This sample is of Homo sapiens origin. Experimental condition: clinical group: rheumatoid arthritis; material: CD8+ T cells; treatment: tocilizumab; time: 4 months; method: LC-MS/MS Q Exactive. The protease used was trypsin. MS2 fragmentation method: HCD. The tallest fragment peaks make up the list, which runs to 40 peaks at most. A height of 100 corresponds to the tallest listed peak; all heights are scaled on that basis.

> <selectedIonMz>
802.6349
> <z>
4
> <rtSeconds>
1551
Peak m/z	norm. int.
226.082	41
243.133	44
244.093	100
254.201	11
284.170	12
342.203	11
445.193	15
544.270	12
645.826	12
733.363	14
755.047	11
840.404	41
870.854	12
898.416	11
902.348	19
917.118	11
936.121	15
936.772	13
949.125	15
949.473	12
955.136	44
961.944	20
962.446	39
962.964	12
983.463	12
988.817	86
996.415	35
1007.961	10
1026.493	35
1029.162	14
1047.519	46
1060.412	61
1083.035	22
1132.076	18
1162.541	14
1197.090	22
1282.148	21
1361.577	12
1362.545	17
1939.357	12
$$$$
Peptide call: NETGGGEGIEVLKN[Deamidated]EPYEKDGEKGQYTHK
Confidence in the match: 0.70
Other possibilities: NETGGGEGIEVLKNEPYEKDGEKGQYTHK with an M+1 precursor, 0.20
The 1 Da shift has two readings: isotope or deamidation.
Measured neutral mass: 3206.510 Da
Fragment matches (first sequence): y2 +HK 284.170; y6 733.363; y9 +GEK 1047.519; y10 +D 1162.541; y11^2 +K 645.826; y14^2 +PYE 840.404; y16^2 +N[Deamidated]E 962.446; y17^2 +K 1026.493; y18^2 +L 1083.035; y20^2 +EV 1197.090; y22^2 +GI 1282.148; y24^3 +GE 917.118; y25^3 +G 936.121; y26^3 +G 955.136; y27^3 +T 988.817; b2 +NE 244.093; b2-H2O 226.082; internal-IE 243.133; internal-IEV 342.203